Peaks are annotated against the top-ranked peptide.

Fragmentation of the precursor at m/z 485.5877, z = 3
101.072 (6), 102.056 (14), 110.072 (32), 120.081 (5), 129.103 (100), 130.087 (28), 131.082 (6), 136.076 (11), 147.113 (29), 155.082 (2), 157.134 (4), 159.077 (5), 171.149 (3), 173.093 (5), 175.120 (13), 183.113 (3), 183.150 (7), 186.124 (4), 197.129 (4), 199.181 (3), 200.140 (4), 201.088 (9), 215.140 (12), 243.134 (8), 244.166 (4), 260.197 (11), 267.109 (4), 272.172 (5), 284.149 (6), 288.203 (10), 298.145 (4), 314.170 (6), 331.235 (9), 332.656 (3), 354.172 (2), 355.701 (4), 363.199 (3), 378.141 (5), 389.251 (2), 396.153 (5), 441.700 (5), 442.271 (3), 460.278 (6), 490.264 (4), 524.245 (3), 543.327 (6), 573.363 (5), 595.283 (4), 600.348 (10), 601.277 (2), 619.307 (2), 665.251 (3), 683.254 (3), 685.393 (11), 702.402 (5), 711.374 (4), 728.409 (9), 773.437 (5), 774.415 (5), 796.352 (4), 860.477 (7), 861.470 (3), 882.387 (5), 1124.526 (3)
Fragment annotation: E immonium (102.056) | H immonium (110.072) | y1-H2O (129.103) | y1-NH3 (130.087) | y1 (147.113) | b2-NH3 (183.113) | b2 (200.140) | y2 (260.197) | b5++ (298.145) | AEI internal (314.170) | y3 (331.235) | b6-H2O++ (332.656) | EEH-H2O internal (378.141) | EEH internal (396.153) | b8++ (441.700) | y4-H2O (442.271) | y4 (460.278) | y9-H2O++ (490.264) | KEEH internal (524.245) | y5 (573.363) | b5 (595.283) | y11-H2O++ (619.307) | y6 (702.402) | y7 (773.437) | y8 (860.477) | b8 (882.387) | b10 (1124.526)
Likeliest peptide: AKEEHSAEIEALK - 99%
Mods: none
Monoisotopic mass: 1453.7413 Da
Precursor mass error: -0.0 ppm
Bond coverage: 9 of 12
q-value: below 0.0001
Protein: ELK domain-containing protein (NCU04826, Q7S6K9)
Location: 451-463
Neutral mass: 1453.741 Da

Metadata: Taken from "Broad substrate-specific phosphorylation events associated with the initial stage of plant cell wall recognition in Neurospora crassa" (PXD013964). The sample is from Neurospora crassa. Recorded for this sample: strain: FGSC 2489; genotype: wild type; medium: Vogel's salts, pre-grown on 2% sucrose; treatment: cellobiose; dose: 0.5%; time: 2 minute. Proteins were proteolysed with trypsin. Which instrument? Q Exactive.